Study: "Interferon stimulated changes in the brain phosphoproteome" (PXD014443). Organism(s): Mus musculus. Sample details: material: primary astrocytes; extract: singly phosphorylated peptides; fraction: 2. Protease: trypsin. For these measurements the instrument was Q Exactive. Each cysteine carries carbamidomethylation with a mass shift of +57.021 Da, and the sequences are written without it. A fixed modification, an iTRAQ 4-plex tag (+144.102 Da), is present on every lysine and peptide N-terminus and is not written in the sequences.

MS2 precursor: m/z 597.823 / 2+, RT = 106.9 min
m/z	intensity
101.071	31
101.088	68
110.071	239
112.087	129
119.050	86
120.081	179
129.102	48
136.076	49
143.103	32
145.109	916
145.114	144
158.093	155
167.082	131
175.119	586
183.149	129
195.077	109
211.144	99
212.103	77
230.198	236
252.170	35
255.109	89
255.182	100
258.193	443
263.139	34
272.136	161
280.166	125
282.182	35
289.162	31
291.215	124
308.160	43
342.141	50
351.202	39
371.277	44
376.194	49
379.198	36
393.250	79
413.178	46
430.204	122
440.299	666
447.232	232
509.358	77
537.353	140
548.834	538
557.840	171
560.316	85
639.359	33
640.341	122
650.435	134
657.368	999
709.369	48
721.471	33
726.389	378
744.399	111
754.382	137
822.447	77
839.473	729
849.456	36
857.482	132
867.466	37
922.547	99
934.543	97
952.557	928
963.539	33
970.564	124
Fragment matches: 175.119 = y1, 289.162 = y2, 376.194 = y3, 447.232 = y4, 560.316 = y5, 657.368 = y6, 258.193 = b1, 371.277 = b2, 158.093 = y1-NH3, 272.136 = y2-NH3, 430.204 = y4-NH3, 639.359 = y6-H2O, 640.341 = y6-NH3, 726.389 = y7-H3PO4, 839.473 = y8-H3PO4, 440.299 = b3-H3PO4, 537.353 = b4-H3PO4, 650.435 = b5-H3PO4, 721.471 = b6-H3PO4, 922.547 = b8-H3PO4, 230.198 = a1, 548.834 = precursor-H3PO4(2+), 183.149 = internal PI-CO, 211.144 = internal PI, 282.182 = internal PIA, 112.087 = immonium R-NH3, 145.109 = intact tag
Best match: LLS[Phospho]PIASNR (confidence 99%)
Elemental formula: C46[13C]3H88N14[15N]O17P
Calculated monoisotopic mass: 1193.6291 Da
Bond coverage: 8 of 8
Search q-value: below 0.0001